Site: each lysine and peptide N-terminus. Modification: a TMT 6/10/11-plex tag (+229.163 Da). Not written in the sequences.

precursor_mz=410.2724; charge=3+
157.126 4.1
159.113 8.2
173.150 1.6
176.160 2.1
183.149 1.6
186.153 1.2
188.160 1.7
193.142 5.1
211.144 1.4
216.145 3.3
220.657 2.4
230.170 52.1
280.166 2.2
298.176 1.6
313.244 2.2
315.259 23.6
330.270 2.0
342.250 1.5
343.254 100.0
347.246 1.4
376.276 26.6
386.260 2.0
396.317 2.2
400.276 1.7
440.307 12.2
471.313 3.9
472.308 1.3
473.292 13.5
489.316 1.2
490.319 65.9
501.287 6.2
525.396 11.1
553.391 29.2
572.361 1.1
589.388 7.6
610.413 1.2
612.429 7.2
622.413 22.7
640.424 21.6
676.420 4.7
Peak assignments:
343.254 → b1
490.319 → y2
230.170 → tag ion
553.391 → b3
376.276 → y1
315.259 → a1
622.413 → b4-H2O
640.424 → b4
473.292 → y2-NH3
440.307 → b2
525.396 → a3
589.388 → y3
612.429 → a4
676.420 → y4
280.166 → int. PLS-H2O
183.149 → int. PL-CO
298.176 → int. PLS
211.144 → int. PL
472.308 → y2-H2O
572.361 → y3-NH3
Potential peptides:
1) LPLSVNK (firm, 99%)
Modified residues: only the fixed ones
Molecular formula: C51[13C]8H103N11[15N]2O14
Monoisotopic mass: 1227.7957 Da
Precursor error: -0.2 ppm
Intensity explained: 88%
Backbone bonds with an ion: 6 of 6
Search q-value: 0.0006
Neutral mass: 1227.795 Da
Order not fixed by the main ion series: none

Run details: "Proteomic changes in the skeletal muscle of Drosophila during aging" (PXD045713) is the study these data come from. Sample from Drosophila melanogaster. Cleaved with trypsin. Instrument and fragmentation method: Orbitrap Fusion, HCD.